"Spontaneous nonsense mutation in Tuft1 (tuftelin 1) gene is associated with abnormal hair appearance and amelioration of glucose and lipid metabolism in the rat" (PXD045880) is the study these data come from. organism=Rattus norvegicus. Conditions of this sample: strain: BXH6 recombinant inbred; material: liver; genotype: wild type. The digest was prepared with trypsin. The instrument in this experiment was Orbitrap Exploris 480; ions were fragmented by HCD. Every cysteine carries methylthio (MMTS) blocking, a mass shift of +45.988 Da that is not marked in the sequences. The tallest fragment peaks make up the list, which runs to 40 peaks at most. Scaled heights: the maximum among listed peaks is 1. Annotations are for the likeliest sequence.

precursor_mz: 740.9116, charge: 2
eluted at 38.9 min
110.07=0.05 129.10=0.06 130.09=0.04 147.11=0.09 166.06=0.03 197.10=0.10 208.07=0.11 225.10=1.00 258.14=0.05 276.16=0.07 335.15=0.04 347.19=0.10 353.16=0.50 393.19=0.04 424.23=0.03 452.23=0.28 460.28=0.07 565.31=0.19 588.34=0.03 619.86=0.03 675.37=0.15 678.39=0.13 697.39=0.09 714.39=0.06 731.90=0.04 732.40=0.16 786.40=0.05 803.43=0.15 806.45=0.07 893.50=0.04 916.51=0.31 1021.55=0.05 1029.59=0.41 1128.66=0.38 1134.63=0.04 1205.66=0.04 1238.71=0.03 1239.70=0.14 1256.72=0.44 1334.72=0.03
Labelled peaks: 147.11 is y1, 276.16 is y2, 347.19 is y3, 460.28 is y4, 588.34 is y5, 675.37 is y6, 803.43 is y7, 916.51 is y8, 1029.59 is y9, 1128.66 is y10, 1256.72 is y11, 697.39 is y12++, 225.10 is b2, 353.16 is b3, 452.23 is b4, 565.31 is b5, 678.39 is b6, 806.45 is b7, 1021.55 is b9, 1134.63 is b10, 1205.66 is b11, 1334.72 is b12, 129.10 is y1-H2O, 130.09 is y1-NH3, 258.14 is y2-H2O, 786.40 is y7-NH3, 1238.71 is y11-H2O, 1239.70 is y11-NH3, 619.86 is y11-H2O++, 335.15 is b3-H2O, 197.10 is a2, 424.23 is a4, 731.90 is precursor-H2O++, 732.40 is precursor-NH3++, 110.07 is H immonium
Match: SHQVLLQSQLAEK
Confidence in the match: very high
Modified residues: none
Formula: C64H109N19O21
Calculated mass: 1479.8045 Da
Mass error: +2.8 ppm
Explained intensity: 95%
Protein match: General vesicular transport factor p115 (Uso1, P41542)
Location: 744-756
Residues the ladder does not order: none